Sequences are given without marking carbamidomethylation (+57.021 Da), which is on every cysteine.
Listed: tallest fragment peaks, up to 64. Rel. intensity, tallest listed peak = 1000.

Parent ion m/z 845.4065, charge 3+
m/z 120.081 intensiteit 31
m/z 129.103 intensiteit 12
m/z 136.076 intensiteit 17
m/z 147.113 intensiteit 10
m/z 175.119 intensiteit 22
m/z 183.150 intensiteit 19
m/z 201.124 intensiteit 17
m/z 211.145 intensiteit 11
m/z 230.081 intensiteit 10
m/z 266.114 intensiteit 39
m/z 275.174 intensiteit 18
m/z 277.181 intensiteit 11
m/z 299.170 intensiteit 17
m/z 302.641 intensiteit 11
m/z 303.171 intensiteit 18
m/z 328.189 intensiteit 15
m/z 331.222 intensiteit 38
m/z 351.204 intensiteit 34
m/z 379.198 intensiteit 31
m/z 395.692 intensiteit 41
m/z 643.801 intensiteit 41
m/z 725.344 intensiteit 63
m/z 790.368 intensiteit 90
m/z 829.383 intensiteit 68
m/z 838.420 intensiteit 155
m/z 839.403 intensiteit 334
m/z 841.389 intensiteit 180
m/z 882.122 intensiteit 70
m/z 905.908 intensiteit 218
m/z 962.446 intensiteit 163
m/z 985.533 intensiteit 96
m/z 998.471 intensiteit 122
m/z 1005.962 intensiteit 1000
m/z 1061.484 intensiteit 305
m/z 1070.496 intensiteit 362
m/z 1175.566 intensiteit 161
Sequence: QGPLQSIEFFTAYFDSQEDRR (prob. 90%)
Chemical formula: C113H164N30O37
Bonds covered: 8 of 20
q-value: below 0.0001
Protein: Putative transmembrane protein (BN1205_015800, B9Q593)
Ion assignments: y1 = 175.119, y2 = 331.222, y6 = 790.368, y6^2+ = 395.692, y10^2+ = 643.801, y13^2+ = 841.389, y14^2+ = 905.908, y15^2+ = 962.446, y16^2+ = 1005.962, y17-NH3^2+ = 1061.484, b3-NH3 = 266.114, b4-NH3 = 379.198, p-H2O^3+ = 839.403, internal PL-CO = 183.150, internal SI = 201.124, internal PL = 211.145, imm F = 120.081, imm Y = 136.076

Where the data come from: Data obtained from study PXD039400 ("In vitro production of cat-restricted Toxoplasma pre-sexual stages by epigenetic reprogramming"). Species in the dataset: Homo sapiens and Toxoplasma gondii RH. Peptides were produced with trypsin as the protease. MS/MS acquired on Q Exactive HF.